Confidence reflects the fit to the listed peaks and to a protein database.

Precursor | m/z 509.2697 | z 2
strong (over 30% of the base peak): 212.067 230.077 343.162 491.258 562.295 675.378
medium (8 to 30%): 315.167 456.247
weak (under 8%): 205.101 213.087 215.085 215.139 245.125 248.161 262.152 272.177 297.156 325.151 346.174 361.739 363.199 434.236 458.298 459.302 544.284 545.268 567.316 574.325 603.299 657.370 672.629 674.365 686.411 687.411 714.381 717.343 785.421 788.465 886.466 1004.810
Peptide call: (fo)-GSGLIAGATSR
Certainty: high, 90%
Competing matches: none
Elemental formula: C41H72N14O16 | Error: -0.2 ppm | Cleavages seen: 7 of 10 | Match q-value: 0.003 | From protein: Acetyl-CoA carboxylase (ACC1, Q00955) | Location: 1707-1717 | Species: Saccharomyces cerevisiae | Measured neutral mass: 1016.525 Da
What each peak is:
- 262.152: y2
- 363.199: y3
- 434.236: y4
- 491.258: y5
- 562.295: y6
- 675.378: y7
- 788.465: y8
- 230.077: b3
- 343.162: b4
- 456.247: b5
- 245.125: y2-NH3
- 346.174: y3-NH3
- 544.284: y6-H2O
- 545.268: y6-NH3
- 657.370: y7-H2O
- 212.067: b3-H2O
- 325.151: b4-H2O
- 315.167: a4

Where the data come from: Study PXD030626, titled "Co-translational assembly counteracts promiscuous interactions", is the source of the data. Sample origin: Saccharomyces cerevisiae. Sample details: material: affinity pull-down eluate. The protease used was trypsin. Spectrometer: Orbitrap Fusion Lumos. Peaks come from MaxQuant's processed lists, in which most multiply charged fragments are given as 1+.